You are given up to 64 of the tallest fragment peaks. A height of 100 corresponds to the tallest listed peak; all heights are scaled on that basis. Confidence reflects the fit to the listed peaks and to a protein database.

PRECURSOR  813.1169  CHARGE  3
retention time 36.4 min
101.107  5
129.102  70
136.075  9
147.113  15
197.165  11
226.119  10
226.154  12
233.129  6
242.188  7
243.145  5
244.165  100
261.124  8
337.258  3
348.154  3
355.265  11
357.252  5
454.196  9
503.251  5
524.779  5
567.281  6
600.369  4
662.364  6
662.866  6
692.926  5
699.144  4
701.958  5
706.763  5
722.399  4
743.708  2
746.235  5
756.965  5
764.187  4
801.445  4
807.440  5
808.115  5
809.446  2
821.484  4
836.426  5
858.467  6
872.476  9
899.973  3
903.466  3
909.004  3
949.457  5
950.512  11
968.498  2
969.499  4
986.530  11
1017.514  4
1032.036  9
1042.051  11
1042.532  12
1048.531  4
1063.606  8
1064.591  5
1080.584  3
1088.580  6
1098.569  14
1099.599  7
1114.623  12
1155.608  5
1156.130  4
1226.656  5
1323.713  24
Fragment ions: y(1) 147.113; y(2) 244.165; y(3) 357.252; y(6) 722.399; y(7) 821.484; y(8) 950.512; y(9) 1063.606; y(10) 1226.656; y(11) 1323.713; y(11)(2+) 662.364; y(19)(2+) 1042.051; y(20)(2+) 1098.569; b(2) 242.188; b(3) 355.265; b(6) 600.369; b(8) 801.445; b(9) 872.476; b(10) 986.530; b(11) 1114.623; b(16)(2+) 858.467; b(17)(2+) 909.004; y(1)-H2O 129.102; y(2)-H2O 226.154; b(3)-H2O 337.258; b(10)-H2O 968.498; b(10)-NH3 969.499; b(17)-H2O(2+) 899.973; b(19)-H2O(2+) 1032.036; b(20)-H2O(2+) 1088.580; a(1) 101.107; prec-NH3(3+) 807.440; int. PY-CO 233.129; int. NK 243.145; int. PY 261.124; int. PYIE 503.251; immonium Y 136.075; y(11)(2+) M+1 662.866
Assignment: KLISSANSANKPYIEVTYTIPK [confident, 99%]
Precursor mass error: +1.0 ppm; Bond coverage: 16 of 21; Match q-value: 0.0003; Order not shown by the fragments: K1-L2, S4-A6, N7-S8, Y18-T19

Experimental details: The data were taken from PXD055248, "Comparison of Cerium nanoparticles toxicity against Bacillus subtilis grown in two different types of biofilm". In terms of species, the sample is from Bacillus subtilis. The study compares the proteome of Bacillus subtilis grown in two biofilm modes, pellicle biofilm and swarming, and the bacterial response to cerium oxide and SiO2 nanoparticles at high and low concentrations in each mode. Shotgun proteomics was used to find differences linked to growth mode, such as sporulation, and to nanoparticle exposure, such as iron homeostasis. Sample details: strain: NCIB3610. Digestion was done with trypsin. Measured on Q Exactive.